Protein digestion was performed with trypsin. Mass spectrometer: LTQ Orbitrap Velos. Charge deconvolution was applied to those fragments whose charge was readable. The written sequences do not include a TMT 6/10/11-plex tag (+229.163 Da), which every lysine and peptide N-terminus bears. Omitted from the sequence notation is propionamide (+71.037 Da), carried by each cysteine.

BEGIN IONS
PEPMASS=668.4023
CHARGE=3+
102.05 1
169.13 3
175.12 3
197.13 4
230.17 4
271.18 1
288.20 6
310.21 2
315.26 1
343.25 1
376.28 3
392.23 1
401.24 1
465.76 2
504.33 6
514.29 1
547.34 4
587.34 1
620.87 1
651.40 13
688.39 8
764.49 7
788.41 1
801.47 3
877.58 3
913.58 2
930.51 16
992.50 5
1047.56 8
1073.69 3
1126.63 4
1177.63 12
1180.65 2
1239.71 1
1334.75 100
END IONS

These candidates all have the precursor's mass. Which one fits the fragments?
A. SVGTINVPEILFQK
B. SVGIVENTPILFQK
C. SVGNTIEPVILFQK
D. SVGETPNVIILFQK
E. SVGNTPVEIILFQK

SVGNTIEPVILFQK, option C. b and y ion matches: 8 for A, 7 for B, 12 for C, 7 for D and 9 for E.

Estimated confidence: 99%
Assignments: immonium E 102.05, tag ion 230.17, int PVI 310.21, y1 376.28, y2 504.33, b4 587.34, y3 651.40, b5 688.39, y4 764.49, b6 801.47, y5 877.58, b7 930.51, y7 1073.69, b9 1126.63, b10 1239.71